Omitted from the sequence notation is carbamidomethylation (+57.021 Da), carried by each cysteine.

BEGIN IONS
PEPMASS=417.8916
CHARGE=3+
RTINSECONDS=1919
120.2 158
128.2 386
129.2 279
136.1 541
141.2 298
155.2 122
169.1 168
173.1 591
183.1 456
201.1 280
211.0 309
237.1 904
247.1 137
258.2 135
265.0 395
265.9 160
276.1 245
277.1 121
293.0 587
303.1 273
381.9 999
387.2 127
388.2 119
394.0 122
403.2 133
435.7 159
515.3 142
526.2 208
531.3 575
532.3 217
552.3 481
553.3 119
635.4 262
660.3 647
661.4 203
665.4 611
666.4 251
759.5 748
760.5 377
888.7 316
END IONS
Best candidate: VTYEVEIDRK
Chance of being right: 99%
Intensity explained: 39% | Backbone bonds with an ion: 5 of 9 | Order not fixed by the main ion series: V1-T2, Y3-E4, I7-D8, R9-K10
Fragment assignments: 303.1 y2; 531.3 y4; 660.3 y5; 759.5 y6; 526.2 y8(2+); 201.1 b2; 435.7 y7-H2O(2+); 183.1 b2-H2O; 173.1 a2; 136.1 Y immonium; 532.3 y4 iso1; 661.4 y5 iso1; 760.5 y6 iso1

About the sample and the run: Sample origin: Methylorubrum extorquens PA1. Experimental condition: strain: PA1; material: bacterial cells. Protease used: trypsin. MS2 spectra: HCD, acquired on Orbitrap Fusion. Fragment m/z values are accurate only to about 0.5.